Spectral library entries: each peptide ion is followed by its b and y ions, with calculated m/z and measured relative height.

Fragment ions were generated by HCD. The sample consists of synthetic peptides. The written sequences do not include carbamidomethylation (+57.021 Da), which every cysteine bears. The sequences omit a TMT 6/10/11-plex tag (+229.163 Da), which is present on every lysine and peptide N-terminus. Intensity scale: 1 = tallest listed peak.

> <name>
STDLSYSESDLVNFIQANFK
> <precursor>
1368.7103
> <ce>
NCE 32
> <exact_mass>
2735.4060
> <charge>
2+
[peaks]
317.202,"0.10" = b1
376.276,"0.44" = y1
418.250,"0.11" = b2
523.344,"0.33" = y2
533.277,"1.00" = b3
637.387,"0.49" = y3
646.361,"0.37" = b4
708.424,"0.51" = y4
733.393,"0.38" = b5
836.483,"0.64" = y5
896.456,"0.29" = b6
949.567,"0.32" = y6
983.488,"0.16" = b7
1096.635,"0.23" = y7
1112.531,"0.20" = b8
1199.563,"0.09" = b9
1210.678,"0.46" = y8
1309.747,"0.13" = y9
1314.590,"0.42" = b10
1422.831,"0.22" = y10
1427.674,"0.16" = b11
1526.742,"0.19" = b12
1624.890,"0.07" = y12
1640.785,"0.04" = b13
1840.964,"0.03" = y14
//

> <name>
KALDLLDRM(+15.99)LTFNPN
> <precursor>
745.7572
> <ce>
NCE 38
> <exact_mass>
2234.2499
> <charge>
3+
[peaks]
133.061,"0.08" = y1
230.114,"1.00" = y2
294.218,"0.05" = b1^2
329.736,"0.07" = b2^2
344.156,"0.04" = y3
386.278,"0.07" = b3^2
443.792,"0.53" = b4^2
500.334,"0.08" = b5^2
556.876,"0.06" = b6^2
587.428,"0.06" = b1
614.389,"0.14" = b7^2
658.465,"0.02" = b2
692.440,"0.07" = b8^2
771.549,"0.01" = b3
822.500,"0.02" = b10^2
873.023,"0.03" = b11^2
886.576,"0.13" = b4
946.558,"0.02" = b12^2
1003.579,"0.06" = b13^2
1112.744,"0.01" = b6
1227.771,"0.04" = b7
//

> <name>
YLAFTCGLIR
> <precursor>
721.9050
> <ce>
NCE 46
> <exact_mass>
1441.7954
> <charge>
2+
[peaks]
175.119,"0.99" = y1
288.203,"0.11" = y2
393.234,"0.87" = b1
401.287,"0.06" = y3
458.309,"0.13" = y4
506.318,"0.63" = b2
577.355,"1.00" = b3
618.339,"0.08" = y5
719.387,"0.11" = y6
724.423,"0.44" = b4
825.471,"0.13" = b5
866.455,"0.08" = y7
937.492,"0.14" = y8
985.501,"0.09" = b6
1042.523,"0.12" = b7
1050.576,"0.11" = y9
//

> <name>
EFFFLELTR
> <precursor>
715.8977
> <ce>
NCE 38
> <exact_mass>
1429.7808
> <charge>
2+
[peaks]
175.119,"1.00" = y1
276.167,"0.13" = y2
359.213,"0.73" = b1
389.251,"0.60" = y3
506.281,"0.40" = b2
518.293,"0.07" = y4
631.377,"0.13" = y5
653.350,"0.60" = b3
778.446,"0.20" = y6
800.418,"0.87" = b4
913.502,"0.47" = b5
925.514,"0.20" = y7
1042.545,"0.67" = b6
1072.583,"0.40" = y8
1155.629,"0.13" = b7
1256.676,"0.07" = b8
//